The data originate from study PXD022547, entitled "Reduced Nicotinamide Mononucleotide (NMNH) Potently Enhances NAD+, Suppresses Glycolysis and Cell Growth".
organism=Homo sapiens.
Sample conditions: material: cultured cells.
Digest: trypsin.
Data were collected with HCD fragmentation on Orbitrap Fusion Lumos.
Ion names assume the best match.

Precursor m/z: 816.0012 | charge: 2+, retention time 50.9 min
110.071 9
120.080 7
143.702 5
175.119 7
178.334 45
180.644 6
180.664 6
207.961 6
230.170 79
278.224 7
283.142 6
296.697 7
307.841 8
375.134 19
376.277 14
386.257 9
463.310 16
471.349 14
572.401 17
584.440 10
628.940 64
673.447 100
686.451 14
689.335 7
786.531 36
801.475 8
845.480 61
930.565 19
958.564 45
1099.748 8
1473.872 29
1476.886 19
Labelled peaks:
- 673.447: y4
- 230.170: cleaved tag
- 628.940: y7(2+)
- 845.480: b5
- 958.564: b6
- 786.531: y5
- 930.565: a6
- 375.134: b3
- 572.401: y6(2+)
- 463.310: y2
- 686.451: y8(2+)
- 471.349: internal IK[TMT6plex]
- 376.277: y1
- 584.440: internal IK[TMT6plex]L
Interpretation: MQDIK[TMT6plex]LPLSK[TMT6plex]
Estimated confidence: 0.99
Alternative assignments: none close
PTMs: a TMT 6/10/11-plex tag on K5 and a TMT 6/10/11-plex tag on K10; Formula: C68[13C]8H133N15[15N]2O19S; Backbone bonds with an ion: 7 of 9; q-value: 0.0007; Protein match: Structural maintenance of chromosomes protein 1A (SMC1A, Q14683); Species: Homo sapiens; Observed mass: 1629.988 Da; Residues the ladder does not order: M1-Q2, P7-L8